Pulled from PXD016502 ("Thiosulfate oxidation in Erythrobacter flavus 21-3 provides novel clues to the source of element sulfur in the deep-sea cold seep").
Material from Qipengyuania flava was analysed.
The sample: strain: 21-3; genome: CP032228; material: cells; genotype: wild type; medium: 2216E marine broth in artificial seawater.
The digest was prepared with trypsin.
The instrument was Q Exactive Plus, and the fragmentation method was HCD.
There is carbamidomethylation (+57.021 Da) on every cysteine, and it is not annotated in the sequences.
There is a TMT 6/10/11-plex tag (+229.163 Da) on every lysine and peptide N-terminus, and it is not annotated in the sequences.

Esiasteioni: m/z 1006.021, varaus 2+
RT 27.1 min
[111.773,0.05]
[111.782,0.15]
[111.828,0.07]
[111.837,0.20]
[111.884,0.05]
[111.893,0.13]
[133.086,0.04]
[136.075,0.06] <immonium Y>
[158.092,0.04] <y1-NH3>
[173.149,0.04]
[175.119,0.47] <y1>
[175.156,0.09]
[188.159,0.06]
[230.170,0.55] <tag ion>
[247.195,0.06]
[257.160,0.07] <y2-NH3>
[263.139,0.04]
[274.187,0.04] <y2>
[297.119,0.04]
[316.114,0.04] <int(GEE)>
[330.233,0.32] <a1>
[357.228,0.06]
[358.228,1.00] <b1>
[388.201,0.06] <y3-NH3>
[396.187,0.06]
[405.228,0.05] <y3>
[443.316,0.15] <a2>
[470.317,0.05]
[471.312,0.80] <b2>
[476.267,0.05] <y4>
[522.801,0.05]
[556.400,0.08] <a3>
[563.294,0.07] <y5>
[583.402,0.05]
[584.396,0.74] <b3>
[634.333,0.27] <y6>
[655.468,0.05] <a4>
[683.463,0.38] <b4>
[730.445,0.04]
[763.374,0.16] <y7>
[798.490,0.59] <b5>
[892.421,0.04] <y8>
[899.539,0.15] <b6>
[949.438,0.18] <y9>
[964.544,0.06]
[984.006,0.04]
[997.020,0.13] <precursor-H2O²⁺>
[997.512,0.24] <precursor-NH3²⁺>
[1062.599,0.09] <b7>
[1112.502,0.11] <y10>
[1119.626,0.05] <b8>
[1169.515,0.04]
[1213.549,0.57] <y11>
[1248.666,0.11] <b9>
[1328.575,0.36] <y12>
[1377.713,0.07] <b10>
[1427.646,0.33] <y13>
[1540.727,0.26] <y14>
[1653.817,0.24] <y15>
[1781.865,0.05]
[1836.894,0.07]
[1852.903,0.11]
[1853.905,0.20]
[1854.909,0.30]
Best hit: QLLVDTYGEEASAMVR - 0.99
Modifications: only the fixed ones; Elemental formula: C84[13C]4H144N21[15N]O29S; Calculated mass: 2010.0295 Da; Matched intensity: 80%; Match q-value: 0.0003; Protein: Triosephosphate isomerase (tpiA, A0A222EU79); Residues the ladder does not order: none